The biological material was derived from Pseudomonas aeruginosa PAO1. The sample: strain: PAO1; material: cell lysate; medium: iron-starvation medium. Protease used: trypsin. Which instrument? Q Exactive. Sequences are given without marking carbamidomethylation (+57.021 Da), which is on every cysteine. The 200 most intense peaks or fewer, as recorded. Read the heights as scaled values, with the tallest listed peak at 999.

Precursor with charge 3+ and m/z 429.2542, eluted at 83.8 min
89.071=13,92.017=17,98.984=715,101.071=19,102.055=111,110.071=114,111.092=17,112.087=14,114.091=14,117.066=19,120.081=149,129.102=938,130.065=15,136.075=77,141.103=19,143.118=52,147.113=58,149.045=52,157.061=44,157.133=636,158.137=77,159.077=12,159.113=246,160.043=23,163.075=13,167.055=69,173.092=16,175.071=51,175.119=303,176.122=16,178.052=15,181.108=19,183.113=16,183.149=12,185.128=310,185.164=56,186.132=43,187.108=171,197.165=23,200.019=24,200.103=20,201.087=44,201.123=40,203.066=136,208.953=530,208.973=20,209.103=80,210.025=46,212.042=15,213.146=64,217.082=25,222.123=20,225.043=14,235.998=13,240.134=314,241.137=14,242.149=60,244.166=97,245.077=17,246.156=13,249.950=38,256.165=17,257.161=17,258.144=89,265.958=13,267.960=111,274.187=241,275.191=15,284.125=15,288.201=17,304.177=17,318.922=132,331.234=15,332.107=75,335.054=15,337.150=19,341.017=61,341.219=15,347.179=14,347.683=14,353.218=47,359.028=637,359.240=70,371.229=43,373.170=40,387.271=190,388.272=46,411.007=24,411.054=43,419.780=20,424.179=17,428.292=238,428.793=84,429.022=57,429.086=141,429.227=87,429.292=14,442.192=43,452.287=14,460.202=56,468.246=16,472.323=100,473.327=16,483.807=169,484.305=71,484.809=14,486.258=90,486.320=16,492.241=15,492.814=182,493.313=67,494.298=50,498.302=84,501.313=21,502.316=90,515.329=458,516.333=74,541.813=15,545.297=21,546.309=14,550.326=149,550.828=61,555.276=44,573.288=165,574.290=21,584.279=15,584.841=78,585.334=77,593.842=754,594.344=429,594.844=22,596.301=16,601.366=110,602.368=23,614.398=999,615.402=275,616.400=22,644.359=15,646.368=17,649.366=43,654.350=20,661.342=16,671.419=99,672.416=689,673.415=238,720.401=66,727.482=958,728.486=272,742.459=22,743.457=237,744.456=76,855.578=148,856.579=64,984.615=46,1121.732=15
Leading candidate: VSDEKIVQLVR [99%]
Mods: none
Calculated monoisotopic mass: 1284.7402 Da
Precursor mass error: +0.5 ppm
Share of listed intensity explained: 43%
Backbone bonds with an ion: 10 of 10
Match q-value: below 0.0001
Measured neutral mass: 1284.741 Da
Explained peaks:
y5	614.398
y6	727.482
y10(2+)	593.842
y4	515.329
y10(2+) iso1	594.344
y1	175.119
y5 iso1	615.402
y6 iso1	728.486
a2	159.113
y2	274.187
y3	387.271
y8(2+)	492.814
b2	187.108
y8-18(2+)	483.807
y9(2+)	550.326
y7	855.578
imm. E	102.055
int. DEKI	486.258
y4-17	498.302
y10-18(2+)	584.841
y10-17(2+)	585.334
int. SDE	332.107
y4 iso1	516.333
y8-18(2+) iso1	484.305
y8(2+) iso1	493.313
y7 iso1	856.579
y9(2+) iso1	550.828
int. SDEK	460.202
int. EKI-18	353.218
y3 iso1	388.272
y8	984.615
int. EKI	371.229
int. DEK	373.170
y10(2+) iso2	594.844
y5 iso2	616.400
b6-18	654.350
y7-17(2+)	419.780
imm. Q	101.071
y2-17	257.161
y1 iso1	176.122
b3-18	284.125
y2 iso1	275.191
int. IVQ	341.219
y9-17(2+)	541.813
imm. R-17	112.087
y8-18(2+) iso2	484.809